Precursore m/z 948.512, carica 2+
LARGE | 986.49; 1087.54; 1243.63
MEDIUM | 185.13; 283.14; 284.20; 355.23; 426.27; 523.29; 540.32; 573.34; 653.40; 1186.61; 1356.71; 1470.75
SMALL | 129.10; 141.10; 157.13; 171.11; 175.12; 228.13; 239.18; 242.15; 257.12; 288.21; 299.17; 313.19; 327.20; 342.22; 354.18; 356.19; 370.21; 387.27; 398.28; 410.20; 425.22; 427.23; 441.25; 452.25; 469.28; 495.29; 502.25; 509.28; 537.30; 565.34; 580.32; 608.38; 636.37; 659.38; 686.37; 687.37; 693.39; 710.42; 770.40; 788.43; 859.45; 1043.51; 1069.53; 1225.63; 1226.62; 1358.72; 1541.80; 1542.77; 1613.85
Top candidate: AIVAANIGVTPSNDGEVIR
How sure: very high
Cleavages seen: 13 of 18 | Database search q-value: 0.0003
Fragment matches: {"175.12": "y1", "288.21": "y2", "387.27": "y3", "573.34": "y5", "986.49": "y9", "1087.54": "y10", "1186.61": "y11", "1243.63": "y12", "1356.71": "y13", "1470.75": "y14", "1541.80": "y15", "185.13": "b2", "284.20": "b3", "355.23": "b4", "426.27": "b5", "540.32": "b6", "653.40": "b7", "710.42": "b8", "1069.53": "y10-H2O", "1225.63": "y12-H2O", "523.29": "b6-NH3", "636.37": "b7-NH3", "693.39": "b8-NH3", "157.13": "a2", "398.28": "a5", "171.11": "internal VA", "228.13": "internal NI", "242.15": "internal VAA", "257.12": "internal AAN", "299.17": "internal ANI", "356.19": "internal VAAN", "370.21": "internal AANI"}

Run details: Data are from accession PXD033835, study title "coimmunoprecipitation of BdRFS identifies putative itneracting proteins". Sample organism: Brachypodium distachyon. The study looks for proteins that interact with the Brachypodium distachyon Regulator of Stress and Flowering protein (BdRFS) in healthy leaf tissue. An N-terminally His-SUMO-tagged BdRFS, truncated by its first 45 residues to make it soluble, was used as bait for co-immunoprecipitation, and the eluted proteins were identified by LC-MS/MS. Experimental condition: material: leaf; health: healthy; extract: co-immunoprecipitation eluate, in-gel trypsin digest. Digestion of the proteins employed trypsin. What were the spectra measured on? Q Exactive HF. The software merged each recognised isotope cluster into one peak at charge 1.